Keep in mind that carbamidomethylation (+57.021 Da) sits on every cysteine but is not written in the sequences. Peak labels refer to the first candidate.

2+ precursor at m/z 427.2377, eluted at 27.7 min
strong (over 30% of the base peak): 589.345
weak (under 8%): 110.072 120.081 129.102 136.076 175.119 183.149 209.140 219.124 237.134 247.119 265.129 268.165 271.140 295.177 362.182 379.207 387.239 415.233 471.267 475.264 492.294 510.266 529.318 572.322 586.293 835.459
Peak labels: {"y1": 175.12, "y3": 379.21, "y4": 492.29, "y5": 589.35, "y5(2+)": 295.18, "b2": 265.13, "b3": 362.18, "b4": 475.26, "y5-NH3": 572.32, "b2-H2O": 247.12, "a2": 237.13, "int PLG": 268.17, "int PLGF": 415.23, "H immonium": 110.07, "F immonium": 120.08}
Top candidate: [Formyl]-VHPLGFR
Chance of being right: 0.85
Other possibilities: anything else 0.15
Share of listed intensity explained: 86%; Bond coverage: 4 of 6; Species: Chlamydomonas reinhardtii; Measured neutral mass: 852.461 Da; Order not fixed by the main ion series: V1-H2, G5-F6

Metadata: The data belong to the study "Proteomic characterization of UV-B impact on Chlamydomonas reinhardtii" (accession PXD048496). Organism(s): Chlamydomonas reinhardtii. Recorded for this sample: material: cells, membrane-enriched pellet; treatment: UV-B; time: 16 h; medium: High Salt Medium. Digestion was done with trypsin. Instrument used: Q Exactive HF.